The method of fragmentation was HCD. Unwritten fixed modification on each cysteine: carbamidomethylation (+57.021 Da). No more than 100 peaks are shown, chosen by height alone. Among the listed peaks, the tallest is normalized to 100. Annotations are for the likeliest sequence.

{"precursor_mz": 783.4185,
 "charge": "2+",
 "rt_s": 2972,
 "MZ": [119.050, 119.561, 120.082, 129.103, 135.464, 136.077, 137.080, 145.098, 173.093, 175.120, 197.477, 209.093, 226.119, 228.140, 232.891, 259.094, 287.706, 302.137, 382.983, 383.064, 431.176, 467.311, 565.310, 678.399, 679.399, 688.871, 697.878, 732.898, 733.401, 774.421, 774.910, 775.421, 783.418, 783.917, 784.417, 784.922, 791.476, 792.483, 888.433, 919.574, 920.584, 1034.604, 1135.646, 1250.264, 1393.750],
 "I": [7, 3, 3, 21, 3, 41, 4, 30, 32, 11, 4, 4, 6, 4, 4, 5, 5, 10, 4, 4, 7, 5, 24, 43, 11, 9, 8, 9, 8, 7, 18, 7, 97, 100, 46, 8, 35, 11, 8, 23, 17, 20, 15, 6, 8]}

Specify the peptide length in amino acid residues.
Number of residues: 13.

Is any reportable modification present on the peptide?
No modifications to list.

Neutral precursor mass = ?
The expression (m/z − 1.00728) × 2 evaluates to 1564.822 Da.

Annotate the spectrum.
  175.12 y1
  565.31 y4
  678.40 y5
  791.48 y6
  919.57 y7
  1034.60 y8
  1135.65 y9
  1393.75 y11
  732.90 y12^2+
  173.09 b2
  302.14 b3
  431.18 b4
  888.43 b8
  688.87 y11-17^2+
  145.10 a2
  774.42 parent-18^2+
  774.91 parent-17^2+
  783.42 parent^2+
  259.09 EE internal
  136.08 Imm-Y
  137.08 Imm-Y isotope
  679.40 y5 isotope
  733.40 y12^2+ isotope
  783.92 parent^2+ isotope
  784.42 parent^2+ 2nd isotope
  784.92 parent^2+ 3rd isotope
  792.48 y6 isotope
  920.58 y7 isotope

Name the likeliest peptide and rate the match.
TAEETDKIINYLR
Chance of being right: 0.99

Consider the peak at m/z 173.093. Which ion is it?
m/z 173.093 corresponds to b2, i.e. the first 2 residues (TA), charge 1+.